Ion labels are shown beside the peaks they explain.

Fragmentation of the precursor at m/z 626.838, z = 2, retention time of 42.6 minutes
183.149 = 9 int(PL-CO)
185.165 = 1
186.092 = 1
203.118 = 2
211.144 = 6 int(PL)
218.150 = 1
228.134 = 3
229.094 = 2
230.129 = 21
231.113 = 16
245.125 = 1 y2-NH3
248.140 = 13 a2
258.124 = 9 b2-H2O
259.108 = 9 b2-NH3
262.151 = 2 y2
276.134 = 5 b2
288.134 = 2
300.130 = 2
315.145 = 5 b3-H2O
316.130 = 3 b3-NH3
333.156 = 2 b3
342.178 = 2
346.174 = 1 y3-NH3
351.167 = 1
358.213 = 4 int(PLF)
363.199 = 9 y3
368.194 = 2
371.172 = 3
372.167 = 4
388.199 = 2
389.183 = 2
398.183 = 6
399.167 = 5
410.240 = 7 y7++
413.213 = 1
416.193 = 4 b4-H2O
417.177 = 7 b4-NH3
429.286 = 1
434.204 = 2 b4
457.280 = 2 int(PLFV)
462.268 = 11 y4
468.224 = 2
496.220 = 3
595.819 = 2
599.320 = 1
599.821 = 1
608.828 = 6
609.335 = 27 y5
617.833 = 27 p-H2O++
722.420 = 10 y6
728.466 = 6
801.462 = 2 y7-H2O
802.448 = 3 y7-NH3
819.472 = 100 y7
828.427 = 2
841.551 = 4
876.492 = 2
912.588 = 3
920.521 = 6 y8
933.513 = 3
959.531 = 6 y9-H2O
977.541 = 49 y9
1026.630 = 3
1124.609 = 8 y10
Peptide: QFGTPLFVTSR
Match confidence: 99%
Chemical formula: C58H89N15O16
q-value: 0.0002
Protein: Diaminopimelate decarboxylase (lysA, Q8KCP2)
Residues: 27-37
Taxon: Chlorobaculum tepidum
Measured neutral mass: 1251.661 Da

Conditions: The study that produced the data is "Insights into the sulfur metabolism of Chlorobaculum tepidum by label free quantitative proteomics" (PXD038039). Origin (species): Chlorobaculum tepidum TLS. Experimental condition: material: extracellular sulfur globules; time: 20 hours post incubation. Digest: trypsin. The spectra were recorded with HCD fragmentation.